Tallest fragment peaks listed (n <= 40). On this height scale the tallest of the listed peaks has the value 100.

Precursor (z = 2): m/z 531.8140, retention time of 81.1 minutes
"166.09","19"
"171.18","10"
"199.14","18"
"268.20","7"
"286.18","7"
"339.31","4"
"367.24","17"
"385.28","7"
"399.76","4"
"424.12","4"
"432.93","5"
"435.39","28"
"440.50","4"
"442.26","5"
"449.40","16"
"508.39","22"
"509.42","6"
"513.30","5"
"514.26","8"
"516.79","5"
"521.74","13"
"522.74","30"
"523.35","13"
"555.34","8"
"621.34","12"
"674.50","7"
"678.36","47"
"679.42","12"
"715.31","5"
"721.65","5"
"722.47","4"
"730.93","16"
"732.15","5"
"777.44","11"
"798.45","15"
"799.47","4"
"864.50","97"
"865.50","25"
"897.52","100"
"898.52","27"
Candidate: VVSVGIKDVF
Confidence in the match: 99%
Other contenders: nothing close
Mods: none
Chemical formula: C50H83N11O14
Theoretical neutral mass: 1061.6121 Da
Explained intensity: 81%
Cleavages seen: 7 of 9
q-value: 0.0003
Organism: Homo sapiens
Measured neutral mass: 1061.613 Da
Cleavage: one end was not made by the enzyme
Order taken from the database: K7-D8
Assigned peaks:
166.09 → y_1
508.39 → y_4
621.34 → y_5
678.36 → y_6
777.44 → y_7
864.50 → y_8
432.93 → y_8²⁺
199.14 → b_2
286.18 → b_3
385.28 → b_4
442.26 → b_5
555.34 → b_6
798.45 → b_8
399.76 → b_8²⁺
897.52 → b_9
449.40 → b_9²⁺
268.20 → b_3-H2O
367.24 → b_4-H2O
171.18 → a_2
522.74 → precursor-H2O²⁺
509.42 → y_4 iso1
679.42 → y_6 iso1
799.47 → b_8 iso1
865.50 → y_8 iso1
898.52 → b_9 iso1

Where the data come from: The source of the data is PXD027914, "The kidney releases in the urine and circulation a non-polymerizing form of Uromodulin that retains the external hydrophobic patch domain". Material from Homo sapiens was analysed. Protein digestion was performed with chymotrypsin. Spectra were acquired by CID fragmentation. The fragment scans are low resolution (about ±0.5 m/z).